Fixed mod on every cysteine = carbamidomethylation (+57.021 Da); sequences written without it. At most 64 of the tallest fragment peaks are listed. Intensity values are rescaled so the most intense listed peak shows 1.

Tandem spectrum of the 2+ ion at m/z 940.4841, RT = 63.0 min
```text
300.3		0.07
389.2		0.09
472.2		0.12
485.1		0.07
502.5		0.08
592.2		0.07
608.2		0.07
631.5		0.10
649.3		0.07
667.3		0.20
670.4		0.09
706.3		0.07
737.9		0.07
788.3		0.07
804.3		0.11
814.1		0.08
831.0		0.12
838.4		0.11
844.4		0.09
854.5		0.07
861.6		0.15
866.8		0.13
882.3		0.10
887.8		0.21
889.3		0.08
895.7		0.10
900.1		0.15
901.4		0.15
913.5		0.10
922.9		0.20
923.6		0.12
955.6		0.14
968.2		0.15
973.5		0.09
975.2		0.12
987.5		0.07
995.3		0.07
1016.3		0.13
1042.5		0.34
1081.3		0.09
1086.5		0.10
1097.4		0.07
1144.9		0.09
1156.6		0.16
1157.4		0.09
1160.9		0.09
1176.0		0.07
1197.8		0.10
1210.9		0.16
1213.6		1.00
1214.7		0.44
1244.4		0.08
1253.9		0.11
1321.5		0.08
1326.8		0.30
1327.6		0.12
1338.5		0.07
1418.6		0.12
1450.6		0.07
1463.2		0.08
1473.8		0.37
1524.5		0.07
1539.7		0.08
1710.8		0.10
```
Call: MSSTFIGNSTAIQELFK[Label:13C(6)]
Posterior probability: 99%
Formula: C77[13C]6H132N20O27S | Monoisotopic mass: 1878.9493 Da | Share of listed intensity explained: 47% | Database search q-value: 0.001 | Species: Mus musculus | Residues whose order the peaks leave open: M1-S3, Q13-L15, F16-K17
Fragment annotation:
- y2, 300.3
- b4-H2O, 389.2
- b6-H2O, 649.3
- b6, 667.3
- y5, 670.4
- b7-H2O, 706.3
- y14 2+, 788.3
- b8, 838.4
- y7, 854.5
- y8, 955.6
- y9, 1042.5
- b11, 1097.4
- y10, 1156.6
- y11, 1213.6
- y11 isotope, 1214.7
- b13-NH3, 1321.5
- y12, 1326.8
- y12 isotope, 1327.6
- b14-NH3, 1450.6
- y13, 1473.8
- b16-NH3, 1710.8

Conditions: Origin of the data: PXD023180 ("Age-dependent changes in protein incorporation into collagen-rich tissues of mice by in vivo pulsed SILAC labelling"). Organism of origin: Mus musculus. Experimental condition: treatment: pulsed SILAC heavy lysine diet. Proteins were cut into peptides with trypsin. Peptide fragmentation: CID. The fragment scans are low resolution (about ±0.5 m/z).